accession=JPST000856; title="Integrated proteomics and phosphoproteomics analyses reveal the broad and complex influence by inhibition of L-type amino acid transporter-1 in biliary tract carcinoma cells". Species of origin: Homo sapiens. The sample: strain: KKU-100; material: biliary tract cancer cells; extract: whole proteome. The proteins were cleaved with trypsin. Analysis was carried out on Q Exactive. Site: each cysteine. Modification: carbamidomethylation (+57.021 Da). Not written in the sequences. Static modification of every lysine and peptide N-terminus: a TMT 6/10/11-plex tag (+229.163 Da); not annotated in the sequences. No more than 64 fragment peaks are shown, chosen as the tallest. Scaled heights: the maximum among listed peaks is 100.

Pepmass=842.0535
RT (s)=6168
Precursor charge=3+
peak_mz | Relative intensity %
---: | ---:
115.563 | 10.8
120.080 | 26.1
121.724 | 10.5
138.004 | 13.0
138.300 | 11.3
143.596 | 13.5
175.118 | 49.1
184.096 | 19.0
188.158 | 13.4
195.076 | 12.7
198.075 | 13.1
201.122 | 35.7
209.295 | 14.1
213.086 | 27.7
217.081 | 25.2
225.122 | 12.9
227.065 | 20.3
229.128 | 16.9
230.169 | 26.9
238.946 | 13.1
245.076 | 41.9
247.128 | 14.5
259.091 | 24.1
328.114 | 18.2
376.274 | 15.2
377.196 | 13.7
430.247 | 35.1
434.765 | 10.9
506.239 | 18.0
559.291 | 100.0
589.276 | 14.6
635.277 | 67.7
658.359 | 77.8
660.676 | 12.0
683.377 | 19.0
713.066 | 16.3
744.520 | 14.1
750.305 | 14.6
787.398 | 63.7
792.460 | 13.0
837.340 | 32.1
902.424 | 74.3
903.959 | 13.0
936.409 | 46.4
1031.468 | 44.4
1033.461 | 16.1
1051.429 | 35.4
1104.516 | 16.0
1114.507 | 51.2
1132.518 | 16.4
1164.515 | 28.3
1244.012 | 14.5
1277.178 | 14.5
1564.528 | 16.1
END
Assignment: AEEVEDETVELDVSDEEMAR, high, 99%
PTMs: only the fixed ones
Monoisotopic mass: 2523.1373 Da
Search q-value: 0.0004
Protein match: M-phase phosphoprotein 6 (MPHOSPH6, Q99547)
Taxon: Homo sapiens
Observed mass: 2523.139 Da
Peak assignments: 175.118: y(1), 201.122: int(TV), 217.081: int(ED-CO), 227.065: int(ED-H2O), 229.128: y(2)-NH3, 230.169: tag ion, 245.076: int(ED), 259.091: int(EE), 377.196: y(3), 430.247: b(2), 506.239: y(4), 559.291: b(3), 635.277: y(5), 658.359: b(4), 750.305: y(6), 787.398: b(5), 837.340: y(7), 902.424: b(6), 936.409: y(8), 1031.468: b(7), 1051.429: y(9), 1104.516: a(8), 1114.507: b(8)-H2O, 1132.518: b(8), 1164.515: y(10)